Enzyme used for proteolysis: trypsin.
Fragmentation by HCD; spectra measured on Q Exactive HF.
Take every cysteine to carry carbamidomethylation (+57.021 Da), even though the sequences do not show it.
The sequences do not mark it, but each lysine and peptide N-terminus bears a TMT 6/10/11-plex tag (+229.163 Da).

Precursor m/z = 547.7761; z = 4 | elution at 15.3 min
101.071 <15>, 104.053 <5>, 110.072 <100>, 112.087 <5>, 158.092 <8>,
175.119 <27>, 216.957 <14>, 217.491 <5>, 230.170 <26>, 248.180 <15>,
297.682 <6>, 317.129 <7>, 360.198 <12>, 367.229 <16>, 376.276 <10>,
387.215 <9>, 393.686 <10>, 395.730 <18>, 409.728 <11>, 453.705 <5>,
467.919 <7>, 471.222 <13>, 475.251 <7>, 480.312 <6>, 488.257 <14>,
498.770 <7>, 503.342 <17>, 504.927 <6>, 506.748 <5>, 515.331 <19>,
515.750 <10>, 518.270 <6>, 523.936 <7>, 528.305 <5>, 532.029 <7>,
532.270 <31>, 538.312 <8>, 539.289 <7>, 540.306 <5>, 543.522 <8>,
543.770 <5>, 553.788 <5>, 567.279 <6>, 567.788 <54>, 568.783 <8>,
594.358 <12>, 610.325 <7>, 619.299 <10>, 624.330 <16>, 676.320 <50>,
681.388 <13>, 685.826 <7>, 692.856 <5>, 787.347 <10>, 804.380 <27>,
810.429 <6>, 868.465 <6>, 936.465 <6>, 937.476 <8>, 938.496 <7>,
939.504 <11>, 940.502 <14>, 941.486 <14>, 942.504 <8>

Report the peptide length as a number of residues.
Number of residues: 17.

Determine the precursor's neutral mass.
Result 2187.075 Da; calc: (m/z − 1.00728) × 4.

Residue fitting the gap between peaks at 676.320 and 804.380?
Delta = 128.060; match: glutamine (Q) (residue mass 128.059).

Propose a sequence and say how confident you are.
#1 HLNSHMNALHQGMQANR: high

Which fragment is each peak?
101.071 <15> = Q immonium, 104.053 <5> = M immonium, 110.072 <100> = H immonium, 112.087 <5> = R-NH3 immonium, 158.092 <8> = y1-NH3+,
175.119 <27> = y1+, 216.957 <14> = ?, 217.491 <5> = ?, 230.170 <26> = tag ion, 248.180 <15> = ?,
297.682 <6> = b3++, 317.129 <7> = int(MNA), 360.198 <12> = y3+, 367.229 <16> = b1+, 376.276 <10> = ?,
387.215 <9> = ?, 393.686 <10> = ?, 395.730 <18> = ?, 409.728 <11> = b5++, 453.705 <5> = ?,
467.919 <7> = ?, 471.222 <13> = y8++, 475.251 <7> = b6++, 480.312 <6> = b2+, 488.257 <14> = y4+,
498.770 <7> = ?, 503.342 <17> = ?, 504.927 <6> = b11+++, 506.748 <5> = ?, 515.331 <19> = ?,
515.750 <10> = ?, 518.270 <6> = ?, 523.936 <7> = b12+++, 528.305 <5> = ?, 532.029 <7> = ?,
532.270 <31> = b7++, 538.312 <8> = ?, 539.289 <7> = ?, 540.306 <5> = ?, 543.522 <8> = precursor-NH3++++,
543.770 <5> = precursor-NH3++++ 13C, 553.788 <5> = ?, 567.279 <6> = ?, 567.788 <54> = b8++, 568.783 <8> = ?,
594.358 <12> = b3+, 610.325 <7> = ?, 619.299 <10> = y5+, 624.330 <16> = b9++, 676.320 <50> = y6+,
681.388 <13> = b4+, 685.826 <7> = y12++, 692.856 <5> = b10++, 787.347 <10> = y7-NH3+, 804.380 <27> = y7+,
810.429 <6> = ?, 868.465 <6> = ?, 936.465 <6> = ?, 937.476 <8> = ?, 938.496 <7> = ?,
939.504 <11> = ?, 940.502 <14> = ?, 941.486 <14> = ?, 942.504 <8> = ?

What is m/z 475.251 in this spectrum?
m/z 475.251 is labelled b6++, which refers to the first 6 residues (HLNSHM), charge 2+.

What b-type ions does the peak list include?
b1, b2, b3, b4, b5, b6, b7, b8, b9, b10, b11 and b12.

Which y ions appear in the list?
y1, y3, y4, y5, y6, y7, y8 and y12.